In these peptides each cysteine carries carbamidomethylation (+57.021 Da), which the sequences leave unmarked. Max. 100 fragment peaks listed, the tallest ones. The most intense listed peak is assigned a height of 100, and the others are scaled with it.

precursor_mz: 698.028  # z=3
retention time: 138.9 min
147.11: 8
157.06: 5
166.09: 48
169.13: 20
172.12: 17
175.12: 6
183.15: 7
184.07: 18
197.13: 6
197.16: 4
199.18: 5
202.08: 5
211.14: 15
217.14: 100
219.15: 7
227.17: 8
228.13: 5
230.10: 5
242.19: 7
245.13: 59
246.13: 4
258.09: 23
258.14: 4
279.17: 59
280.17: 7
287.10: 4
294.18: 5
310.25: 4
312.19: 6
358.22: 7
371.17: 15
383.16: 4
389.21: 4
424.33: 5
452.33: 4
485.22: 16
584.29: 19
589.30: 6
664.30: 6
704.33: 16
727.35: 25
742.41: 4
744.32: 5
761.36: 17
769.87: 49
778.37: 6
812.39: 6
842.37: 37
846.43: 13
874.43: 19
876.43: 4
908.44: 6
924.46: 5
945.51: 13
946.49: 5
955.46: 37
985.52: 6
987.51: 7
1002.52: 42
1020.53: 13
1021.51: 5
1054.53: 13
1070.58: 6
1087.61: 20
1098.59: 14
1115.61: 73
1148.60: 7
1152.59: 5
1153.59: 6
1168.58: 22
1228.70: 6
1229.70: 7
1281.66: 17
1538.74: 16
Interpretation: MILPVPCLNVIN(deam)GGSHAGNK
Assignment confidence: confident, 99%
Other contenders: none
Formula: C90H150N26O27S2
Calculated mass: 2091.0605 Da
Share of listed intensity explained: 46%
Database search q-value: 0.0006
From protein: Enolase (ENO, A0A509AQ68)
Residues: 151-170
Species: Plasmodium berghei
Neutral mass: 2091.062 Da
Order not fixed by the main ion series: M1-I2, P4-V5, P6-C7, G13-H16, A17-N19
Annotated peaks: 147.11 = y(1); 184.07 = internal-GGS-H2O; 202.08 = internal-GGS; 217.14 = a(2); 245.13 = b(2); 294.18 = internal-PVP; 358.22 = b(3); 371.17 = internal-PCL; 389.21 = y(4); 485.22 = internal-PCLN; 584.29 = internal-PCLNV; 727.35 = y(8); 761.36 = y(15)-NH3^2; 769.87 = y(15)^2; 842.37 = y(9); 955.46 = y(10); 1020.53 = b(9)-H2O; 1021.51 = b(9)-NH3; 1054.53 = y(11); 1168.58 = y(12); 1281.66 = y(13); 1538.74 = y(15)

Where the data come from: Digest: trypsin. Spectra from Q Exactive Plus.